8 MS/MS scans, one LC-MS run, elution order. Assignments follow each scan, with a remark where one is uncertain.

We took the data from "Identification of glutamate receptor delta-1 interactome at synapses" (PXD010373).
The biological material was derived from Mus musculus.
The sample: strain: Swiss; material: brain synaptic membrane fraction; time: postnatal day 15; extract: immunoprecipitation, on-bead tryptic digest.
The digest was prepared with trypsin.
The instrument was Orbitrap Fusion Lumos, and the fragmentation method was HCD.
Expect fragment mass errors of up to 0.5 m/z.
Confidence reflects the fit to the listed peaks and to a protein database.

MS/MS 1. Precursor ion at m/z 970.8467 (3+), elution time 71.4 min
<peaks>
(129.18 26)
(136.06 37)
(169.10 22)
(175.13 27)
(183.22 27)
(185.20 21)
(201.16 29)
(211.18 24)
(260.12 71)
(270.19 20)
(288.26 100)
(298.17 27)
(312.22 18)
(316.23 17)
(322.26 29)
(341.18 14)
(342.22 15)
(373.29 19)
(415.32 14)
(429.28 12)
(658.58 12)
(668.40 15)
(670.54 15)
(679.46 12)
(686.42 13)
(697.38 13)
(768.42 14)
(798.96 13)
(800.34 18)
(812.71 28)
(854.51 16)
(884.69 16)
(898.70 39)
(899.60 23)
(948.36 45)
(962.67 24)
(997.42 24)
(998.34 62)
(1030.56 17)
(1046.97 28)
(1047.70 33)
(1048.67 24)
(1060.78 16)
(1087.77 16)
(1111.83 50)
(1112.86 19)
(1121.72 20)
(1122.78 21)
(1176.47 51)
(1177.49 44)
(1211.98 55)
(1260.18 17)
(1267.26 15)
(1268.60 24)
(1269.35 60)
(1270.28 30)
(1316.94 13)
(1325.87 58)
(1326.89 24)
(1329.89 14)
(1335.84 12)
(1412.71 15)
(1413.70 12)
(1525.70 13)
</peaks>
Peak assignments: 175.13 = y1 +R, 288.26 = y2 +L, 670.54 = y6, 898.70 = y17++, 948.36 = y18++ +V, 1046.97 = y20++ +VV, 1111.83 = y21++ +E, 1176.47 = y22++ +E, 1211.98 = y23++ +A, 260.12 = b2 +MQ, 373.29 = b3 +I, 270.19 = y2-H2O, 854.51 = b16-H2O++, 812.71 = y15++ or b23+++, 997.42 = y19++ or b9-NH3, 1268.60 = y24++ or b12-NH3
Potential peptides:
* MQINAEEVVVGDLVEVKGGDRVPADLR isolated at M+2 (80%)
* MQIN[+0.9840]AEEVVVGDLVEVKGGDRVPADLR isolated at M+1 (15%)
The 1 Da shift has two readings: isotope or deamidation.

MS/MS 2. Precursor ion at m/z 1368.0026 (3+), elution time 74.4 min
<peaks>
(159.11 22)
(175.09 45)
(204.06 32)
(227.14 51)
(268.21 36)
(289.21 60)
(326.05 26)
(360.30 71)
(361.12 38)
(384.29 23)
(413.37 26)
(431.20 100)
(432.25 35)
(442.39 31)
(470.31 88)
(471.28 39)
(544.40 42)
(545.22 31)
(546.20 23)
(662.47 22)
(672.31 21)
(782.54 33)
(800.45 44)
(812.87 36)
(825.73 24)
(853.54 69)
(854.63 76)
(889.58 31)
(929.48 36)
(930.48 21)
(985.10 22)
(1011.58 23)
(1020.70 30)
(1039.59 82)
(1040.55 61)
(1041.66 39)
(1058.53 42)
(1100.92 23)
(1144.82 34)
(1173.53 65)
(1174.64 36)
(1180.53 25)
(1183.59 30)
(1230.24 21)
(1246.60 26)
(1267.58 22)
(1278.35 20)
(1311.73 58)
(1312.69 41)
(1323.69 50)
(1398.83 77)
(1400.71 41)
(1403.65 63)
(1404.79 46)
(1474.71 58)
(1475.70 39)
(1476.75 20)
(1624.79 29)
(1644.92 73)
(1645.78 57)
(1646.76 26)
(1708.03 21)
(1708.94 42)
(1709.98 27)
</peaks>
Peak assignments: 175.09 = y1 +R, 289.21 = y2 +N, 360.30 = y3 +A, 431.20 = y4 +A, 544.40 = y5 +L, 672.31 = y6 +Q, 800.45 = y7 +Q, 929.48 = y8 +E, 1058.53 = y9 +E, 1173.53 = y10 +D, 1403.65 = y12 +TE, 1474.71 = y13 +A, 1644.92 = y15 +GL, 470.31 = b4, 782.54 = b7 +PNT, 853.54 = b8 +A, 1039.59 = b9 +W, 1183.59 = b11 +GS, 1311.73 = b12 +Q, 1398.83 = b13 +S, 812.87 = b15++ +PE, 1400.71 = b29++, 1180.53 = y24-H2O++, 1230.24 = y25-H2O++, 1011.58 = a9, 1624.79 = b15 or y32++, 159.11 = immonium W, 432.25 = y4 13C, 930.48 = y8 13C, 1040.55 = b9 13C, 1174.64 = y10 13C, 1312.69 = b12 13C, 1404.79 = y12 13C, 1475.70 = y13 13C, 1645.78 = y15 13C
Potential peptides:
* RLSLPNTAWGSQSPEVASYGGGAAVGLATEDEEQQLAANR isolated at M+1 (99%)
Modifications: none
Calculated monoisotopic mass: 4099.9835 Da
Cleavages seen: 22 of 39

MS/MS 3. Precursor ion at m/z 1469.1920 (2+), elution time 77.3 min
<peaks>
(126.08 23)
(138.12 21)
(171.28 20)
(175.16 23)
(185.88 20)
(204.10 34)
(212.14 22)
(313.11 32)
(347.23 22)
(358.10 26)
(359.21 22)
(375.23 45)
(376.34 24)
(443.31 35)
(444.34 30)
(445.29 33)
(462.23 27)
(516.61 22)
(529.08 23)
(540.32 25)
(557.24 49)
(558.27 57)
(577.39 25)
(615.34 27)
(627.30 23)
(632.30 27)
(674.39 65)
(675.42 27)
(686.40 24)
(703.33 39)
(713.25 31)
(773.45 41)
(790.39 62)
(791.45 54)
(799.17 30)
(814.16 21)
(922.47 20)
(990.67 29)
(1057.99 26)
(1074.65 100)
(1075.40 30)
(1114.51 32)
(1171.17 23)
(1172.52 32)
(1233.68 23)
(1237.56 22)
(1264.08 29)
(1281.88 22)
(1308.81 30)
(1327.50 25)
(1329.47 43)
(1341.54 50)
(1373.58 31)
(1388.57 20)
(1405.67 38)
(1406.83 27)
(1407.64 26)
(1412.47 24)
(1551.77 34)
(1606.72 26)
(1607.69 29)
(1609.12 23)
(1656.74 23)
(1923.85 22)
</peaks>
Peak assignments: 175.16 = y1 +R, 674.39 = y6, 1237.56 = y11, 1308.81 = y12 +A, 1405.67 = y13 +P, 1606.72 = y16 +GGS, 1281.88 = y27++, 212.14 = b2 +NP, 375.23 = b3 +Y, 462.23 = b4 +S, 632.30 = b6 +LG, 703.33 = b7 +A, 790.39 = b8 +S, 1388.57 = y13-NH3, 358.10 = b3-NH3, 557.24 = b5-H2O, 558.27 = b5-NH3, 615.34 = b6-NH3, 686.40 = b7-NH3, 773.45 = b8-NH3, 347.23 = a3, 675.42 = y6 13C, 1406.83 = y13 13C, 1607.69 = y16 13C
Potential peptides:
* NPYSLGASPAGPAFGGSPATSMEDASEVIR isolated at M+1 (90%)
Modifications: none
Calculated monoisotopic mass: 2935.3658 Da
Cleavages seen: 12 of 29

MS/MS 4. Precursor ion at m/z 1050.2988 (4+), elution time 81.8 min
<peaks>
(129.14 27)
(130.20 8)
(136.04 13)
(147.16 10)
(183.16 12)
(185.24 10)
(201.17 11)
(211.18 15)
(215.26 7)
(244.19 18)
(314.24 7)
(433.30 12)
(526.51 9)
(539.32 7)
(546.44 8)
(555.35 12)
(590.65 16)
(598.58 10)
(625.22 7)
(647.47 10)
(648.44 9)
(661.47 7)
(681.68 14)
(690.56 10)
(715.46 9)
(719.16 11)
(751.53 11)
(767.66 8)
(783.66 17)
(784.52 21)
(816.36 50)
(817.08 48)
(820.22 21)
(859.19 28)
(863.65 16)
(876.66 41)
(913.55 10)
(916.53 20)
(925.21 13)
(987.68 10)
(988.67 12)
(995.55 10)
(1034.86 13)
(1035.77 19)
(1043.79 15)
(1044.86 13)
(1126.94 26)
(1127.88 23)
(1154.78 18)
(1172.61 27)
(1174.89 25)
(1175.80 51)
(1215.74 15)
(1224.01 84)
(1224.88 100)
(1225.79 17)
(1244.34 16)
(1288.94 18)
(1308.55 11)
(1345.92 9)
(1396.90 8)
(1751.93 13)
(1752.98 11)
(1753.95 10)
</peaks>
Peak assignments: 147.16 = y1 +K, 244.19 = y2 +P, 555.35 = y5 +PLT, 913.55 = y9, 1154.78 = y12 +SGP, 1396.90 = y14 +EL, 767.66 = y15++ +H, 1034.86 = y20++, 690.56 = y20+++, 1126.94 = y22++ +PS, 1175.80 = y23++ +P, 1224.01 = y24++ +P, 816.36 = y24+++, 715.46 = b7, 539.32 = b10++ +FSK, 820.22 = b15++, 1751.93 = b16 +I, 876.66 = b16++, 925.21 = b17++ +P, 129.14 = y1-H2O, 211.18 = b2-NH3, 1752.98 = b16 13C
Potential peptides:
* KVAAETDFSKGLDFEIPPPSPPLN[+0.9840]LHELSGPAEGTPLTPK (50%)
* KVAAETDFSKGLDFEIPPPSPPLNLHELSGPAEGTPLTPK isolated at M+1 (40%)
The 1 Da shift has two readings: isotope or deamidation.

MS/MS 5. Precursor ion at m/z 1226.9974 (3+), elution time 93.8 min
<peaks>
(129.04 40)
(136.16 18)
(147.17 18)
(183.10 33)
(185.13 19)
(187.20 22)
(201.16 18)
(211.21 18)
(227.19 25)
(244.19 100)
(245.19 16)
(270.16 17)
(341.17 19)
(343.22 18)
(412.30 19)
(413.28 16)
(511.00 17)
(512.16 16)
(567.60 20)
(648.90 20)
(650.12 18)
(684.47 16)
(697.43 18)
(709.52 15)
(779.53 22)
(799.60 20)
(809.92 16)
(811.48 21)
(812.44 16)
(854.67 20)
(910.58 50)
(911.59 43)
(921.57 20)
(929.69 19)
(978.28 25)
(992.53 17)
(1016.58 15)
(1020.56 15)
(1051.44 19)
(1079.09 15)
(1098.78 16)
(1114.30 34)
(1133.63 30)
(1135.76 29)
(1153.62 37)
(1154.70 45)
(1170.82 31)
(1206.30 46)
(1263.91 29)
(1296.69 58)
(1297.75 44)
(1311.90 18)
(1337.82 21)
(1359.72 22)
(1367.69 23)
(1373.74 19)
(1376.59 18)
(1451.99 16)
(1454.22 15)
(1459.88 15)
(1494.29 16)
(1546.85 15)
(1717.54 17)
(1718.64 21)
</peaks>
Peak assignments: 147.17 = y1 +K, 244.19 = y2 +P, 343.22 = y3 +V, 799.60 = y7, 1153.62 = y10 +PEK, 1337.82 = y12 +AI, 709.52 = b6, 921.57 = b8 +PD, 1020.56 = b9 +V, 511.00 = b9++, 1133.63 = b10 +L, 567.60 = b10++, 1296.69 = b11 +Y, 648.90 = b11++, 697.43 = b12++ +P, 854.67 = b15++ +SLN, 1114.30 = b20++, 1170.82 = b21++ +L, 1206.30 = b22++ +A, 1717.54 = b31++, 129.04 = y1-H2O, 227.19 = y2-NH3, 1263.91 = y23-H2O++, 187.20 = a2, 992.53 = a9, 136.16 = immonium Y, 1297.75 = b11 13C
Potential peptides:
* TLSHRNPDVLYPSLNIGSFDLAIPEKIDDLVPK isolated at M+2 (98%)
Modifications: none
Calculated monoisotopic mass: 3675.9512 Da
Cleavages seen: 15 of 32

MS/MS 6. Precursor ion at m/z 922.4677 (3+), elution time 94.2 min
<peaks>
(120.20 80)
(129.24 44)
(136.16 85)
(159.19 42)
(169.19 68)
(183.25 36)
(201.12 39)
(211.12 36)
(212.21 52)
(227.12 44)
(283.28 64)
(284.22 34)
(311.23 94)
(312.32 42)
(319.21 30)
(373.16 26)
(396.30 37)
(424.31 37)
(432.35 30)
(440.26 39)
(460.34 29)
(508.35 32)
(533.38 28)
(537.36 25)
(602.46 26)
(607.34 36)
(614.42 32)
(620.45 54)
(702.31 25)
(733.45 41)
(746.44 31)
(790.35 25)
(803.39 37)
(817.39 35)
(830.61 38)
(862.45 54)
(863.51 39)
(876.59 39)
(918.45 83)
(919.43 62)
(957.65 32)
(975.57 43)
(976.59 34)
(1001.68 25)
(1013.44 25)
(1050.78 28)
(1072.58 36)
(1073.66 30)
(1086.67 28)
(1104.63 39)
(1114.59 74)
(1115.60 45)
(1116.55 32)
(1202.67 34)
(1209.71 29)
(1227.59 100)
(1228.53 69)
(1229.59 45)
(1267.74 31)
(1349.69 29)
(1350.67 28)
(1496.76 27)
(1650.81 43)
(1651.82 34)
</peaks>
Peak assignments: 319.21 = y3 +ATK, 432.35 = y4 +L, 533.38 = y5 +T, 620.45 = y6 +S, 733.45 = y7 +L, 862.45 = y8 +E, 975.57 = y9 +I, 1104.63 = y10 +E, 1202.67 = b10, 1349.69 = b11 +F, 1496.76 = b12 +F, 830.61 = b13++ +Y, 1072.58 = b17++, 1086.67 = y10-H2O, 440.26 = b4-NH3, 537.36 = b9++ or b5-NH3, 1267.74 = y21++ or y11, 120.20 = immonium F, 136.16 = immonium Y, 863.51 = y8 13C, 1350.67 = b11 13C
Potential peptides:
* KTLNPEFNEEFFYEIELSTLATK isolated at M+2 (99%)
Modifications: none
Calculated monoisotopic mass: 2762.3691 Da
Cleavages seen: 11 of 22

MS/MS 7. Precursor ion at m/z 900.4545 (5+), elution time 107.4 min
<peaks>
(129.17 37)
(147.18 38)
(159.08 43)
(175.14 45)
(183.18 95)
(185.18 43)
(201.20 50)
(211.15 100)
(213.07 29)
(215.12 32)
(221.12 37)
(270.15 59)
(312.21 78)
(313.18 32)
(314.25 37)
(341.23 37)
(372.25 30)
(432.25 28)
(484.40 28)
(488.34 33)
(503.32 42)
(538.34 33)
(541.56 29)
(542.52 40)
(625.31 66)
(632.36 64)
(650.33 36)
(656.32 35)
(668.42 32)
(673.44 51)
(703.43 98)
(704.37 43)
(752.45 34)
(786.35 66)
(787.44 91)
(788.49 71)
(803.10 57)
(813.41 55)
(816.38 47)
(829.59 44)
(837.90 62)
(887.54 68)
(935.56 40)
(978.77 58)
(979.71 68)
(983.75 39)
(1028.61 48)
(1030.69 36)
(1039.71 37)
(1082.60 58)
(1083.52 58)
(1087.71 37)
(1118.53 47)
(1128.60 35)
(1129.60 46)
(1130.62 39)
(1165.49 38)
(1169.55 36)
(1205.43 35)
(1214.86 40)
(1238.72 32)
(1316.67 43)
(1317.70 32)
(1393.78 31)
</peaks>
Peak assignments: 175.14 = y1 +R, 312.21 = y2 +H, 538.34 = y4 +PE, 625.31 = y5 +S, 484.40 = y9++, 1082.60 = y10 +D, 541.56 = y10++, 1169.55 = y11 +S, 1316.67 = y12 +F, 673.44 = b5, 786.35 = b6 +L, 1028.61 = b8 +IE, 1129.60 = b9 +T, 129.17 = a1, 159.08 = immonium W, 1130.62 = b9 13C, 1317.70 = y12 13C
Potential peptides:
* RSWQDLIETPLTSSGLHYLQTLPLEDSVFSDSAAISPEHR isolated at M+2 (90%)
Modifications: none
Calculated monoisotopic mass: 4495.2296 Da
Cleavages seen: 12 of 39

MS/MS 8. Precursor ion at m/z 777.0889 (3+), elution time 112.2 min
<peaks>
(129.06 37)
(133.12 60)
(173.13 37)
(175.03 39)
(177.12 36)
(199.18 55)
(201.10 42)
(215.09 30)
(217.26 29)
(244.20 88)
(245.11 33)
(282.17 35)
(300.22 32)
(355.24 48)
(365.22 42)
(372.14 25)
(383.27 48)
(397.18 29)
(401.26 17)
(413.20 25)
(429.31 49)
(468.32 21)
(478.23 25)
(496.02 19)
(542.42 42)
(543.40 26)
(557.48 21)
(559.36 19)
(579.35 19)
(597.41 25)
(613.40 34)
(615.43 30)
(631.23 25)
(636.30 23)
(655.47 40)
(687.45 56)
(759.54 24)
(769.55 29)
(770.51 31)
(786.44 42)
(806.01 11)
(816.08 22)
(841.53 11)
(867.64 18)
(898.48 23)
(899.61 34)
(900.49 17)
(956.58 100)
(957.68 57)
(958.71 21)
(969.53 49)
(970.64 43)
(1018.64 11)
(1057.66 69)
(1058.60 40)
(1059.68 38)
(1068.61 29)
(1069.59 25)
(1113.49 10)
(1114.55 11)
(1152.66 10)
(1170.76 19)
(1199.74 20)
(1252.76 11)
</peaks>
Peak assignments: 244.20 = y2 +PK, 372.14 = y3 +Q, 429.31 = y4 +G, 215.09 = y4++, 542.42 = y5 +L, 655.47 = y6 +I, 769.55 = y7 +N, 898.48 = y8 +E, 969.53 = y9 +A, 1068.61 = y10 +V, 199.18 = b2 +VV, 300.22 = b3 +T, 770.51 = b7, 867.64 = b8 +P, 557.48 = b10++ +FV, 631.23 = b11++ +M[+15.9949], 129.06 = y1-H2O
Potential peptides:
* VVTVLEEPFVM[+15.9949]VAENILGQPK isolated at M+1 (98%)
Modifications: oxidation on M11
Calculated monoisotopic mass: 2327.2447 Da
Cleavages seen: 14 of 20